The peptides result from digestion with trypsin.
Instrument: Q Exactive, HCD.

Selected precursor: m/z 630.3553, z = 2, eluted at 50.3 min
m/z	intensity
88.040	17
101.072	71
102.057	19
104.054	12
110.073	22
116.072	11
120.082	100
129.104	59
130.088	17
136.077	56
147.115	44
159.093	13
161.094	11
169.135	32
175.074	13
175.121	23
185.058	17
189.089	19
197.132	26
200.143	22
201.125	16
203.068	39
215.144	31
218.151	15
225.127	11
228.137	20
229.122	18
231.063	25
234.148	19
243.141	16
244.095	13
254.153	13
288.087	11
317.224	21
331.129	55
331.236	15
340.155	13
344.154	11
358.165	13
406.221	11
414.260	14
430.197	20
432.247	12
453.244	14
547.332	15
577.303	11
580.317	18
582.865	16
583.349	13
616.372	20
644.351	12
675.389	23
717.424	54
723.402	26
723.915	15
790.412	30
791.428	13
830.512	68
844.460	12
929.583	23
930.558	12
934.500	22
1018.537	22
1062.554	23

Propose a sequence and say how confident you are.
* SDQVITAIN(deam)GIK | 99%

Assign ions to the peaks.
147.115 -> y1 | 317.224 -> y3 | 432.247 -> y4 | 616.372 -> y6 | 717.424 -> y7 | 830.512 -> y8 | 929.583 -> y9 | 203.068 -> b2 | 331.129 -> b3 | 430.197 -> b4 | 129.104 -> y1-18 | 130.088 -> y1-17 | 185.058 -> b2-18 | 175.074 -> a2 | 88.040 -> imm(D) | 101.072 -> imm(Q)

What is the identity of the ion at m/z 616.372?
The peak at m/z 616.372 belongs to y6, i.e. the last 6 residues (AINGIK), charge 1+.

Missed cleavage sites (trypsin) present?
Zero.